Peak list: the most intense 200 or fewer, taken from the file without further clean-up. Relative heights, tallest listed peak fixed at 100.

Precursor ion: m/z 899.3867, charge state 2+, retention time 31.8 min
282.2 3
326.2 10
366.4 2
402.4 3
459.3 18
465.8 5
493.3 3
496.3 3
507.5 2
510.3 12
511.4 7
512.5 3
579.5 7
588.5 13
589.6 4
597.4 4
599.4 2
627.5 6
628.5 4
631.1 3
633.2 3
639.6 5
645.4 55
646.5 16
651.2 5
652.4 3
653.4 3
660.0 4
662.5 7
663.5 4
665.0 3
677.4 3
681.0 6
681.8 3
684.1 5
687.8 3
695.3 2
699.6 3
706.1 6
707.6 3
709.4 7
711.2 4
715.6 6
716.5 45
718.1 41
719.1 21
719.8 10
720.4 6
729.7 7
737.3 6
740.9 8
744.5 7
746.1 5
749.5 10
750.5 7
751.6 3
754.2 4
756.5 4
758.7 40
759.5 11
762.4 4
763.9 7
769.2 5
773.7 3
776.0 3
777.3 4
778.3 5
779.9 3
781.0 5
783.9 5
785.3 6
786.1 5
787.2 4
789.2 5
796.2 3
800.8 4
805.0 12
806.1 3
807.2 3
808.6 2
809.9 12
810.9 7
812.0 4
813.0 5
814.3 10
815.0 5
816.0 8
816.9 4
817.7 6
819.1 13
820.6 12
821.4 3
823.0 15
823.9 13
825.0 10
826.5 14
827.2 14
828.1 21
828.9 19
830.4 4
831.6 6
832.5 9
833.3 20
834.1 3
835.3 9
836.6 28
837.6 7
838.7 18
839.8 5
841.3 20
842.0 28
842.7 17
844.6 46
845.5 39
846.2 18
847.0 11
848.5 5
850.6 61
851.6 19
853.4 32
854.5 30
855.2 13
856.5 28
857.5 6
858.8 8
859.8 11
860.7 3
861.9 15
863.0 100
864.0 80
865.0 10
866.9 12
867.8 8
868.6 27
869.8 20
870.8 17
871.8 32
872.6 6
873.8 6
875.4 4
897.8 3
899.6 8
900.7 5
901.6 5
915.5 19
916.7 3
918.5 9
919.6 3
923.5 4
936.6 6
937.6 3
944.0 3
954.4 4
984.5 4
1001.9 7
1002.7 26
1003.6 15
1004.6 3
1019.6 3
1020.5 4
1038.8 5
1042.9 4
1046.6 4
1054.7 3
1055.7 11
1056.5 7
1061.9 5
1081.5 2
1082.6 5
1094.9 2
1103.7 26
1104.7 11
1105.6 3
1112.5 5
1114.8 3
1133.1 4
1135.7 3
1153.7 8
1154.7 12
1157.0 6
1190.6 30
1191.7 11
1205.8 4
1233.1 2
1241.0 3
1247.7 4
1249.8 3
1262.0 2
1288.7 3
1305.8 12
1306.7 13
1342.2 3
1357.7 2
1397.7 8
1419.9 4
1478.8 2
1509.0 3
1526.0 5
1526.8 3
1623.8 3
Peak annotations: b3-H3PO4 at 282.2; y3 at 402.4; y4 at 459.3; b4 at 493.3; b5-H3PO4 at 510.3; y5 at 588.5; y5 13C at 589.6; b6-H3PO4 at 597.4; y6 at 645.4; y6 13C at 646.5; b6 at 695.3; y7 at 716.5; y15 2+ at 758.7; b7-H2O at 778.3; b8-H3PO4 at 785.3; y8-H2O at 826.5; y8 at 844.6; precursor-H3PO4 2+ at 850.6; b9-H3PO4 at 856.5; b9-H3PO4 13C at 857.5; y9 at 915.5; y9 13C at 916.7; b9 at 954.4; y10 at 1002.7; y10 13C at 1003.6; b11-H3PO4 at 1055.7; b11-H3PO4 13C at 1056.5; b10 at 1082.6; y11 at 1103.7; y11 13C at 1104.7; b12-H3PO4 at 1112.5; b11 at 1153.7; y12 at 1190.6; y12 13C at 1191.7; y13 at 1305.8; b15-H3PO4 at 1397.7; b16 at 1623.8
Candidates:
- S[Phospho]DPLDSTSAQAGEGVQR (98%)
Elemental formula: C68H113N22O33P
Monoisotopic mass: 1796.7578 Da
Precursor mass error: +0.6 ppm
Explained intensity: 29%
Backbone bonds with an ion: 13 of 16
Protein: Docking protein 1 (DOK1, Q99704)
Residues: 316-332
Organism: Homo sapiens
Specificity: one end was not made by the enzyme

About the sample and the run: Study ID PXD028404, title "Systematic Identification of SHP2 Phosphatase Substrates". The origin of the sample is Homo sapiens. EGF-stimulated HEK293 cells; tryptic digestion; phosphopeptides enriched by PolyMAC after immunoprecipitation, or by PT66 pY antibody plus PolyMAC for global analysis; LC-MS/MS on LTQ Orbitrap Velos; Proteome Discoverer 2.2. The sample: strain: HEK293 SHP2 knockout; material: cells; genotype: wild-type SHP2; treatment: EGF. The protease used was trypsin. Instrument: LTQ Orbitrap Velos, CID. Expect fragment mass errors of up to 0.5 m/z.